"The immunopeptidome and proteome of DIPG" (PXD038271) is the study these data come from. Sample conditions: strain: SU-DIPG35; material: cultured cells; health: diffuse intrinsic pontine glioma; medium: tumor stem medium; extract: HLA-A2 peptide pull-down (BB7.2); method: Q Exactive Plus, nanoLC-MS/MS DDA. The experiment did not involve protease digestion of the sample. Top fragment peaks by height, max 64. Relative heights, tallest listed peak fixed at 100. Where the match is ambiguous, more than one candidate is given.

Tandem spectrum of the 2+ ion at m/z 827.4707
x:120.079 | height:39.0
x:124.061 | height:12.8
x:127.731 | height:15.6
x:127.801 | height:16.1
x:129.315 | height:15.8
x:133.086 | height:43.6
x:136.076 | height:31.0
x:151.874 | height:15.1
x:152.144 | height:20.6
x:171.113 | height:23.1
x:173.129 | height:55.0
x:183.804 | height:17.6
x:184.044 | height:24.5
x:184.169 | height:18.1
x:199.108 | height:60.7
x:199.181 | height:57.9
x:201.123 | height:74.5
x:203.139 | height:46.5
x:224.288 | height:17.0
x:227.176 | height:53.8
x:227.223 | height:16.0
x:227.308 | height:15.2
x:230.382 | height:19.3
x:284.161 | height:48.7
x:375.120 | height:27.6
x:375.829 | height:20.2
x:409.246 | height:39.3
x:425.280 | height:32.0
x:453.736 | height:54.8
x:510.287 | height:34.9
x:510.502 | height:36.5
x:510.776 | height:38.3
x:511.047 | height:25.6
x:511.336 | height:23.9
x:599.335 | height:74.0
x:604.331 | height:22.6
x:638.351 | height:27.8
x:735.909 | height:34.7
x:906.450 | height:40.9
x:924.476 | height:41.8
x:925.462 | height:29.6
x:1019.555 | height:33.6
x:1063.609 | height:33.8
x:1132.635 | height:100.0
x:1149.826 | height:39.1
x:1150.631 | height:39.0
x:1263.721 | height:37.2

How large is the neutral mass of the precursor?
Taking the proton mass 1.00728 off the m/z and then multiplying by 2 gives 1652.927 Da.

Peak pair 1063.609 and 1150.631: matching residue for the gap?
That is a gap of 87.022, so it matches serine (S) (residue mass 87.032).

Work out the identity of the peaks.
y2+ at 203.14, y10+ at 1019.56, y11+ at 1132.64, b2+ at 227.18, b4+ at 425.28, b10+ at 1063.61, b11+ at 1150.63, b12+ at 1263.72, a2+ at 199.18, internal LPTP at 409.25, internal PTPITQ at 638.35

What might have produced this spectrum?
LLPTPITQQASLTSLA
Conf.: 0.99